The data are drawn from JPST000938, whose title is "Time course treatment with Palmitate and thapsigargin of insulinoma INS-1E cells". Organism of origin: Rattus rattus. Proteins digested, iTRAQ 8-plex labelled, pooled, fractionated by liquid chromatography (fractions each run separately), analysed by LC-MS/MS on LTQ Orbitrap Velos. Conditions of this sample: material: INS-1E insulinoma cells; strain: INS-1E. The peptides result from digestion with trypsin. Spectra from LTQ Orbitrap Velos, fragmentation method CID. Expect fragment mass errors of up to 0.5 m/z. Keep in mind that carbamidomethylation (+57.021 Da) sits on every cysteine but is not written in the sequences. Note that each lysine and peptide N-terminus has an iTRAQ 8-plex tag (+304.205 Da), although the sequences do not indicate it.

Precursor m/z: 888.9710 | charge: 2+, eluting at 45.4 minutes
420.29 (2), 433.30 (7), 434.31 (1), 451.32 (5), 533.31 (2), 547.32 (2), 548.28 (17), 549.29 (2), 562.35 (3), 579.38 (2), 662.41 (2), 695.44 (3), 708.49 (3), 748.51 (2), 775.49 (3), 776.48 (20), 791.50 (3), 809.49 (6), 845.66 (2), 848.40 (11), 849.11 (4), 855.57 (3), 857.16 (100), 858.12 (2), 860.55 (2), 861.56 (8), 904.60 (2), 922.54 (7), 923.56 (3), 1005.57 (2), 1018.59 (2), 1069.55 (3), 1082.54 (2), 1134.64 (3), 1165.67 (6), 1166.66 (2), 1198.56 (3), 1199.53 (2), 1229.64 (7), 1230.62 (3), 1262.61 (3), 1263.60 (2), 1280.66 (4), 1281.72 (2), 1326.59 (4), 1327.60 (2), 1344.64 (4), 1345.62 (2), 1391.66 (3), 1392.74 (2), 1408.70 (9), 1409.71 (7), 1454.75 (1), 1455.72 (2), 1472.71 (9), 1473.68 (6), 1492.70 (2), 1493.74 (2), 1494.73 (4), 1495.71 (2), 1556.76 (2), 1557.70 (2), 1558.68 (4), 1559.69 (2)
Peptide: QDFNLM[+15.9949]EQK, very strong
Modified residues: oxidation on M6 | Theoretical neutral mass: 1775.9337 Da | Intensity explained: 26% | Bonds covered: 8 of 8 | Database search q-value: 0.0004 | Precursor neutral mass: 1775.927 Da
Fragment assignments: 451.32 (y1); 548.28 (b2); 549.29 (b2 isotope); 562.35 (y2-NH3); 579.38 (y2); 695.44 (b3); 708.49 (y3); 791.50 (b4-H2O); 809.49 (b4); 855.57 (y4); 904.60 (b5-H2O); 922.54 (b5); 923.56 (b5 isotope); 1069.55 (b6); 1082.54 (y6); 1198.56 (b7); 1199.53 (b7 isotope); 1229.64 (y7); 1230.62 (y7 isotope); 1326.59 (b8); 1344.64 (y8); 1345.62 (y8 isotope)